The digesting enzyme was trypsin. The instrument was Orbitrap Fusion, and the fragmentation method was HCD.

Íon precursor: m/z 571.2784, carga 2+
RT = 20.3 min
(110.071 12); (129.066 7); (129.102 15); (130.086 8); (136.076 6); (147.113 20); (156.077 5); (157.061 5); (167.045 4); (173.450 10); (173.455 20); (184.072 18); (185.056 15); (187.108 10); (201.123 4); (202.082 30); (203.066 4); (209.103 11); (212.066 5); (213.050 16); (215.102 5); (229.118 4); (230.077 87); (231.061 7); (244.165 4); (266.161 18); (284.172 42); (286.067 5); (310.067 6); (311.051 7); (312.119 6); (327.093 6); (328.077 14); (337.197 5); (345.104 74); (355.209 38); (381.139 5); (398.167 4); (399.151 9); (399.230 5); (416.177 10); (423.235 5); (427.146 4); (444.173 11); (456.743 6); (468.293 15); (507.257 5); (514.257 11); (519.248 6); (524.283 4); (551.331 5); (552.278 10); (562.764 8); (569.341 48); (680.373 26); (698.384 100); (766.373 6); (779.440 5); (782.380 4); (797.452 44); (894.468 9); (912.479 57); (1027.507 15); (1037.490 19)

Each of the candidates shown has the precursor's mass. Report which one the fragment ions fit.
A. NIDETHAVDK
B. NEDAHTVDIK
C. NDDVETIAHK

Which one? C, NDDVETIAHK.

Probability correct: 0.99
Fragment annotation:
imm H 110.071
y1-H2O+ 129.102
y1-NH3+ 130.086
y1+ 147.113
int. DV-CO 187.108
int. VE-CO 201.123
a2+ 202.082
int. DD-CO 203.066
int. AH 209.103
b2-H2O+ 212.066
b2-NH3+ 213.050
int. DV 215.102
int. VE 229.118
b2+ 230.077
int. DD 231.061
y2-H2O+ 266.161
y2+ 284.172
b3-H2O+ 327.093
b3-NH3+ 328.077
y3-H2O+ 337.197
b3+ 345.104
y3+ 355.209
y7++ 399.230
a4+ 416.177
int. TIAH 423.235
b4-NH3+ 427.146
b4+ 444.173
y8++ 456.743
y4+ 468.293
y9++ 514.257
y5-H2O+ 551.331
parent-NH3++ 562.764
y5+ 569.341
y6-H2O+ 680.373
y6+ 698.384
y7-H2O+ 779.440
y7+ 797.452
y8-H2O+ 894.468
y8+ 912.479
y9+ 1027.507